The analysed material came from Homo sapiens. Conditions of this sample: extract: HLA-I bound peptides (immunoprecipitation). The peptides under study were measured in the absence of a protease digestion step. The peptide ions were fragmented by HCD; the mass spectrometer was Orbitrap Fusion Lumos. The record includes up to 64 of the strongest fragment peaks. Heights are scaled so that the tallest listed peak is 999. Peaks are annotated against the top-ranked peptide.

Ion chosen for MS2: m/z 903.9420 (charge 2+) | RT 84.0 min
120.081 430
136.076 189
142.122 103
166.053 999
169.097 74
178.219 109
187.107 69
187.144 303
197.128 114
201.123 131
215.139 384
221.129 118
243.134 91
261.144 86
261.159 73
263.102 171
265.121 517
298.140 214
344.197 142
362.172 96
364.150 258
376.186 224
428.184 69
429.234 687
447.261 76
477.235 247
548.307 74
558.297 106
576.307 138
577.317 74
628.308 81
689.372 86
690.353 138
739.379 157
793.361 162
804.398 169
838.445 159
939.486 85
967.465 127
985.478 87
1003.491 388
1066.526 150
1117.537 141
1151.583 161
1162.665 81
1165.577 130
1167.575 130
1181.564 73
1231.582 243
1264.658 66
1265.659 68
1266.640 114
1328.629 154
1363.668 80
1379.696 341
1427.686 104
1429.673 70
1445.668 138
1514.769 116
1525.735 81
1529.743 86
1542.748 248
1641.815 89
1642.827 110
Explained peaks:
y1 166.053
y2 265.121
y3 428.184
y6 793.361
y8 1003.491
y9 1117.537
y10 1231.582
y12 1445.668
b2 215.139
b4 477.235
b5 576.307
b6 690.353
b7 804.398
b10 1151.583
b11 1264.658
b12 1379.696
b13 1542.748
b14 1641.815
y2-64 201.123
y8-18 985.478
y10-64 1167.575
y11-64 1266.640
b2-18 197.128
b3-18 344.197
b5-18 558.297
b13-17 1525.735
a2 187.144
a5 548.307
a13 1514.769
internal FD 263.102
internal FDV 362.172
internal TFD 364.150
internal PLHLDY 739.379
immonium F 120.081
immonium Y 136.076
b11 iso1 1265.659
b14 iso1 1642.827
Hits:
#1 LTFDVNNPLHLDYVM[Oxidation] - 99%
PTMs: oxidation on M15
Formula: C82H123N19O25S
Precursor error: +2.0 ppm
Intensity explained: 68%
Cleavages seen: 12 of 14
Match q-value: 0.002
From protein: Ubiquitin-like modifier-activating enzyme 1 (UBA1, P22314)
Protein positions: 752-766
Neutral mass: 1805.869 Da
Order not fixed by the main ion series: L1-T2, P8-L9